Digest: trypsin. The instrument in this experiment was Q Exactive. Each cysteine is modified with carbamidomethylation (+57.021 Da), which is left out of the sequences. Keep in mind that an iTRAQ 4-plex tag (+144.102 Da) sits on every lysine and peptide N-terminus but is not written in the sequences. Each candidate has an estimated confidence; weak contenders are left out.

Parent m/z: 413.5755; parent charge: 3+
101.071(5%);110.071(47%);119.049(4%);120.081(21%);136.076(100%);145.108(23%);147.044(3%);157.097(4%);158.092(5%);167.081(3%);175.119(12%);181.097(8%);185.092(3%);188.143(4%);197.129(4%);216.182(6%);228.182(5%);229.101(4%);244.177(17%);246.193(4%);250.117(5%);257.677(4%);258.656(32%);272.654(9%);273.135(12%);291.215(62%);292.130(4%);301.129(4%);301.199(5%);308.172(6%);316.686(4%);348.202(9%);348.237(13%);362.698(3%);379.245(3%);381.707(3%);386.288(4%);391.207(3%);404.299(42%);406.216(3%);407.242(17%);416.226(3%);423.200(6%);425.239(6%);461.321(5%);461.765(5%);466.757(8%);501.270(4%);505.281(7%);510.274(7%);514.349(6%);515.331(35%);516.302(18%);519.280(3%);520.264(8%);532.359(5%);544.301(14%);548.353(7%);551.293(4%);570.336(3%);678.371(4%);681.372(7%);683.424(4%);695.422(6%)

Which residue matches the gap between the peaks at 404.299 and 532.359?
The step is 128.060; glutamine (Q) has residue mass 128.059 and matches it.

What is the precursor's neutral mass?
Using (m/z − 1.00728) × 3, the mass is 1237.705 Da.

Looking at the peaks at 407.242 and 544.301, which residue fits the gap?
The separation is 137.059, consistent with histidine (H) at residue mass 137.059.

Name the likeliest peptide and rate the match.
VYHYQLK, firm, 99%

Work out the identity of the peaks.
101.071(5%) imm Q;110.071(47%) imm H;119.049(4%) unknown;120.081(21%) unknown;136.076(100%) imm Y;145.108(23%) tag ion;147.044(3%) unknown;157.097(4%) unknown;158.092(5%) unknown;167.081(3%) unknown;175.119(12%) unknown;181.097(8%) unknown;185.092(3%) unknown;188.143(4%) unknown;197.129(4%) unknown;216.182(6%) a1;228.182(5%) unknown;229.101(4%) unknown;244.177(17%) b1;246.193(4%) unknown;250.117(5%) unknown;257.677(4%) unknown;258.656(32%) unknown;272.654(9%) b3++;273.135(12%) YH-CO internal;291.215(62%) y1;292.130(4%) YQ internal;301.129(4%) YH internal;301.199(5%) unknown;308.172(6%) unknown;316.686(4%) unknown;348.202(9%) unknown;348.237(13%) unknown;362.698(3%) unknown;379.245(3%) a2;381.707(3%) unknown;386.288(4%) y2-H2O;391.207(3%) unknown;404.299(42%) y2;406.216(3%) unknown;407.242(17%) b2;416.226(3%) unknown;423.200(6%) unknown;425.239(6%) unknown;461.321(5%) unknown;461.765(5%) unknown;466.757(8%) unknown;501.270(4%) unknown;505.281(7%) unknown;510.274(7%) unknown;514.349(6%) y3-H2O;515.331(35%) y3-NH3;516.302(18%) a3;519.280(3%) unknown;520.264(8%) unknown;532.359(5%) y3;544.301(14%) b3;548.353(7%) unknown;551.293(4%) unknown;570.336(3%) unknown;678.371(4%) unknown;681.372(7%) unknown;683.424(4%) unknown;695.422(6%) y4